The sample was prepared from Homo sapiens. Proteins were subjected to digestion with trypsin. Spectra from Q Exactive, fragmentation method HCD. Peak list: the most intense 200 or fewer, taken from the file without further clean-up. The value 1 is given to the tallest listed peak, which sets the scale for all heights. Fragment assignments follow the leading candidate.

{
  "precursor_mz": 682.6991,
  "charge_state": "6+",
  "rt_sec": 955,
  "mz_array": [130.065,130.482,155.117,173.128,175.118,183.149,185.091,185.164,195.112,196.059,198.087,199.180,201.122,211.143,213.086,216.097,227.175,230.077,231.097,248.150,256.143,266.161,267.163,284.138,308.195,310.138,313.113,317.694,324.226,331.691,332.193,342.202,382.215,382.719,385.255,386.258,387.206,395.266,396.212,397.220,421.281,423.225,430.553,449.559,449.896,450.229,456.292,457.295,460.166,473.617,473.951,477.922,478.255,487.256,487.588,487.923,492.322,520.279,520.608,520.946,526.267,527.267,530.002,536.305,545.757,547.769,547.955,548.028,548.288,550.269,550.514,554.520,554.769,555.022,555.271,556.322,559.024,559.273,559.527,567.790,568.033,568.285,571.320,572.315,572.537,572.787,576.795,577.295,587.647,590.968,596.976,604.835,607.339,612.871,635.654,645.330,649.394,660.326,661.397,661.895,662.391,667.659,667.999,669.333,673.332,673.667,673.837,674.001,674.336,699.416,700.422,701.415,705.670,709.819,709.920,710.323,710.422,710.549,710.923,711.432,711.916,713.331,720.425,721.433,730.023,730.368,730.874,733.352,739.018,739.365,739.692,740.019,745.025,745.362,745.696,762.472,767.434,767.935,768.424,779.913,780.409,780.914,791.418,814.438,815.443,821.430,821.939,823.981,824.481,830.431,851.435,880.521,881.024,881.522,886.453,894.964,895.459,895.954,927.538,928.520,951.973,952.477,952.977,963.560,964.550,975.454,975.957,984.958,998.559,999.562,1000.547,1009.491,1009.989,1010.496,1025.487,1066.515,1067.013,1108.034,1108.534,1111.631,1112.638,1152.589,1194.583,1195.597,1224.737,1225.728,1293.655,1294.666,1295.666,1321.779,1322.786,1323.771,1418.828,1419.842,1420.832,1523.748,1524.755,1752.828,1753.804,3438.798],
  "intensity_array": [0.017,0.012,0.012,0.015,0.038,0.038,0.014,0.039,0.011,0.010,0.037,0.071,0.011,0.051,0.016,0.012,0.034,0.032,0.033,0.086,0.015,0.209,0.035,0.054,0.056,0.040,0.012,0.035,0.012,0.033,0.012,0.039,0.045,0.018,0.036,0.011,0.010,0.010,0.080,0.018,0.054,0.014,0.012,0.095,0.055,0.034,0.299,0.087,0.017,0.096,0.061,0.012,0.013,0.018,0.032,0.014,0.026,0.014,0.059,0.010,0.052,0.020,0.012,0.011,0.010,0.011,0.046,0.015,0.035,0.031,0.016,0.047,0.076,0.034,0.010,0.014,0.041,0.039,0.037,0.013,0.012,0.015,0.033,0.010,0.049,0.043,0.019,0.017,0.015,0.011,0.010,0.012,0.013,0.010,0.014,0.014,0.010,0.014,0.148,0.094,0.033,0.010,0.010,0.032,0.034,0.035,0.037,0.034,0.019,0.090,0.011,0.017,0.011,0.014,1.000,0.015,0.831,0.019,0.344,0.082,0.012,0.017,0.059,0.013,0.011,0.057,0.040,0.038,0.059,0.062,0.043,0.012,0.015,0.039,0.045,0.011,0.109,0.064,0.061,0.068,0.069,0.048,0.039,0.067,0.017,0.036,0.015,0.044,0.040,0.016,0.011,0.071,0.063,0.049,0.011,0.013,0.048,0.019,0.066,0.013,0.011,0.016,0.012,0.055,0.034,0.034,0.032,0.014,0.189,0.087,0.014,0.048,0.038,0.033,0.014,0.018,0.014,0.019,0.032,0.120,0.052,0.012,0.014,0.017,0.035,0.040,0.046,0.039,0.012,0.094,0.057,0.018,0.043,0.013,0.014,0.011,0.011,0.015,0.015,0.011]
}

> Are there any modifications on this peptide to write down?
Negative.

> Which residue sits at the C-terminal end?
Arginine (R).

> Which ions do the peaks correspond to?
175.118 y1, 385.255 y3, 456.292 y4, 571.320 y5, 699.416 y6, 814.438 y7, 927.538 y8, 998.559 y9, 1111.631 y10, 556.322 y10²⁺, 1224.737 y11, 612.871 y11²⁺, 1321.779 y12, 661.397 y12²⁺, 1418.828 y13, 709.920 y13²⁺, 473.617 y13³⁺, 767.434 y14²⁺, 823.981 y15²⁺, 880.521 y16²⁺, 768.424 y21³⁺, 266.161 b2, 331.691 b5²⁺, 791.418 b6, 396.212 b6²⁺, 1152.589 b9, 576.795 b9²⁺, 645.330 b10²⁺, 430.553 b10³⁺, 673.837 b11²⁺, 449.559 b11³⁺, 730.368 b12²⁺, 487.256 b12³⁺, 779.913 b13²⁺, 520.279 b13³⁺, 830.431 b14²⁺, 894.964 b15²⁺, 596.976 b15³⁺, 951.973 b16²⁺, 1009.491 b17²⁺, 673.332 b17³⁺, 1066.515 b18²⁺, 745.025 b19³⁺, 701.415 y13-NH3²⁺, 248.150 b2-H2O, 387.206 b6-H2O²⁺, 567.790 b9-H2O²⁺, 568.285 b9-NH3²⁺, 821.430 b14-H2O²⁺, 886.453 b15-NH3²⁺, 1108.034 b19-H2O²⁺, 1108.534 b19-NH3²⁺, 173.128 internal VT-CO, 183.149 internal PL-CO, 185.091 internal DP-CO, 195.112 internal PP, 198.087 internal NT-H2O, 199.180 internal LL-CO, 201.122 internal VT, 211.143 internal PL, 213.086 internal DP, 216.097 internal NT, 227.175 internal LL, 230.077 internal ND, 231.097 internal TE, 256.143 internal PW-CO, 284.138 internal PW, 308.195 internal PPL, 310.138 internal DPP, 324.226 internal PLI, 342.202 internal LLD, 395.266 internal PLIA, 397.220 internal PWL, 421.281 internal PPLI, 423.225 internal LDPP, 460.166 internal TEND, 526.267 internal PWLE, 669.333 internal PTYHGI, 267.163 b2 isotope, 332.193 b5²⁺ isotope, 386.258 y3 isotope, 449.896 b11³⁺ isotope, 450.229 b11³⁺ 2nd isotope, 457.295 y4 isotope, 473.951 y13³⁺ isotope, 487.588 b12³⁺ isotope, 487.923 b12³⁺ 2nd isotope, 527.267 internal PWLE isotope, 577.295 b9²⁺ isotope, 661.895 y12²⁺ isotope, 662.391 y12²⁺ 2nd isotope, 673.667 b17³⁺ isotope, 674.001 b17³⁺ 2nd isotope, 674.336 b17³⁺ 3rd isotope, 700.422 y6 isotope, 710.422 y13²⁺ isotope, 710.923 y13²⁺ 2nd isotope, 711.432 y13²⁺ 3rd isotope, 730.874 b12²⁺ isotope, 745.362 b19³⁺ isotope, 745.696 b19³⁺ 2nd isotope, 767.935 y14²⁺ isotope, 780.409 b13²⁺ isotope, 780.914 b13²⁺ 2nd isotope, 815.443 y7 isotope, 821.939 b14-H2O²⁺ isotope, 824.481 y15²⁺ isotope, 881.024 y16²⁺ isotope, 881.522 y16²⁺ 2nd isotope, 952.477 b16²⁺ isotope, 952.977 b16²⁺ 2nd isotope, 999.562 y9 isotope, 1009.989 b17²⁺ isotope, 1010.496 b17²⁺ 2nd isotope, 1067.013 b18²⁺ isotope, 1112.638 y10 isotope, 1322.786 y12 isotope, 1419.842 y13 isotope

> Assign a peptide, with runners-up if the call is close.
HKPWLEPTYHGIVTENDNTVLLDPPLIALDKDAPLR
Confidence: 0.99

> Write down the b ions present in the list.
b2, b5, b6, b9, b10, b11, b12, b13, b14, b15, b16, b17, b18 and b19.

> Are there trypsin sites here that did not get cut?
Yes, 1; the enzyme did not cut after K31.